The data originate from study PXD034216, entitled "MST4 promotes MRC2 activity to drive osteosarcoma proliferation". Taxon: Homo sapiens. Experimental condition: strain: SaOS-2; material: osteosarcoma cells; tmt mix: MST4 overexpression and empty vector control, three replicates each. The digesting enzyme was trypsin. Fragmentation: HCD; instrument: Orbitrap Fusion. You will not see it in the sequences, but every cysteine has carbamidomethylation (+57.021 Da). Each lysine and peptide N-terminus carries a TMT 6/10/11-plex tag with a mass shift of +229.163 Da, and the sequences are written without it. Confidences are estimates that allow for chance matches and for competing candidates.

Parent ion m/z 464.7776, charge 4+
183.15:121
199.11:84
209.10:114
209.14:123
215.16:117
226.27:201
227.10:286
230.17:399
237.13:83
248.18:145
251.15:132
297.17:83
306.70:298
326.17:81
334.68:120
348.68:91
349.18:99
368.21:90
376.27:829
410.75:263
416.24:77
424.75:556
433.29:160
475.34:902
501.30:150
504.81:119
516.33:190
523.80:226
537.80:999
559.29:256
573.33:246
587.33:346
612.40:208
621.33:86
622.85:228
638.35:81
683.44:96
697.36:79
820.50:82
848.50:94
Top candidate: RDHPLPEVAHVK (high, 99%)
Formula: C78[13C]8H140N22[15N]2O21; Intensity explained: 73%; Precursor neutral mass: 1855.081 Da
Explained peaks: 199.11 [int PE-CO], 209.10 [int AH], 209.14 [int HV-CO], 227.10 [int PE], 230.17 [intact tag], 237.13 [int HV], 251.15 [b2++], 306.70 [y3++], 326.17 [int PEV], 368.21 [b4++], 376.27 [y1], 416.24 [b5-NH3++], 424.75 [b5++], 475.34 [y2], 501.30 [b2], 504.81 [y7++], 537.80 [b7++], 587.33 [b8++], 612.40 [y3], 621.33 [b3-NH3], 622.85 [b9++], 638.35 [b3], 683.44 [y4], 820.50 [a5], 848.50 [b5]